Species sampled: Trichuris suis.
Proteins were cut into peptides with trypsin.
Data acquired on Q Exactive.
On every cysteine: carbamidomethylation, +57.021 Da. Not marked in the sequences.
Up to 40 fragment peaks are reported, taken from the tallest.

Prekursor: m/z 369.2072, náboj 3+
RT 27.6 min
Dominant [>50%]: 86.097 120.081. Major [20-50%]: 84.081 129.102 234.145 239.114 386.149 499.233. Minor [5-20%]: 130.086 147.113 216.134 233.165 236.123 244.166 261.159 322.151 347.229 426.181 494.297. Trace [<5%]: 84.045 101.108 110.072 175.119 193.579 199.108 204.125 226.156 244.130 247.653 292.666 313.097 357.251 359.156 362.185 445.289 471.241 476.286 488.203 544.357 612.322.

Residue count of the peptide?
The peptide is 9 residues long.

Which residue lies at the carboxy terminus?
Residue: lysine (K).

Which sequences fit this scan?
THM[+15.9949]LLFISK (secure)

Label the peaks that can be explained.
[(84.081, "imm. K-NH3"), (86.097, "imm. L/I"), (101.108, "imm. K"), (110.072, "imm. H"), (120.081, "imm. F"), (129.102, "y1-H2O"), (130.086, "y1-NH3"), (147.113, "y1"), (193.579, "b3²⁺"), (216.134, "y2-H2O"), (233.165, "internal-LF-CO"), (234.145, "y2"), (239.114, "b2"), (247.653, "y4²⁺"), (261.159, "internal-LF"), (322.151, "b3-CH4SO"), (347.229, "y3"), (386.149, "b3"), (471.241, "a4"), (476.286, "y4-H2O"), (494.297, "y4"), (499.233, "b4"), (612.322, "b5")]

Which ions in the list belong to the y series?
y1, y2, y3 and y4.

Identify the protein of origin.
Protein disulfide-isomerase (M513_06612, A0A085N2H7), residues 251 to 259.

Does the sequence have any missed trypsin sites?
No missed cleavages.